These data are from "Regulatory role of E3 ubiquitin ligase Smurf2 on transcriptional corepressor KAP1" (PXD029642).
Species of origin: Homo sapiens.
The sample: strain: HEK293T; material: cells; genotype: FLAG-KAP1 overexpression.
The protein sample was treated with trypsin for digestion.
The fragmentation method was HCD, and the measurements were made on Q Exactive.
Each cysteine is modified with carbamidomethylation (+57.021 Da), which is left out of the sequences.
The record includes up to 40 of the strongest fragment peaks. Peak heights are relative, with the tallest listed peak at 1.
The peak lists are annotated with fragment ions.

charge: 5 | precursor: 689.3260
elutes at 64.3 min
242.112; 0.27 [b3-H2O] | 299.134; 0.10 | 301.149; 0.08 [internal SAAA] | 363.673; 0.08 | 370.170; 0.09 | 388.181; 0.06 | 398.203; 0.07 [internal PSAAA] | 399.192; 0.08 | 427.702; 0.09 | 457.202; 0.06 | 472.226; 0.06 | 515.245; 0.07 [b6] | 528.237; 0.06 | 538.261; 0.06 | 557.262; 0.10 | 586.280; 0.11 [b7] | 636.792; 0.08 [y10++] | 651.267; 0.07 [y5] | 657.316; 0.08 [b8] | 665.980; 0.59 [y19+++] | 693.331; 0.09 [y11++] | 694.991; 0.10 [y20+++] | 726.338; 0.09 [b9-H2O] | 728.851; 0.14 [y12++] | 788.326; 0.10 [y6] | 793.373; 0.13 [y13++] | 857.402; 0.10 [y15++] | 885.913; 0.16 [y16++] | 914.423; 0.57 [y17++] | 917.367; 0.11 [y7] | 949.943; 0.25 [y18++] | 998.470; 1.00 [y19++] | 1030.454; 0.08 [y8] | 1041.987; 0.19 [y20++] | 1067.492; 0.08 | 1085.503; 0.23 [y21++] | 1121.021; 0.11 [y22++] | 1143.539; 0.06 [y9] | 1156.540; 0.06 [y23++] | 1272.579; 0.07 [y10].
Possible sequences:
- STAPSAAASASASAAASSPAGGGAEALELLEHCGVCR (very high)
Mods: only the fixed ones; Molecular formula: C139H228N44O54S2; Bonds covered: 21 of 36; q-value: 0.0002; Protein match: Transcription intermediary factor 1-beta (TRIM28, Q13263); Residues: 33-69; Precursor neutral mass: 3441.594 Da; Stretches of unproven order: S1-A6, S9-A14, G23-A24, C33-R37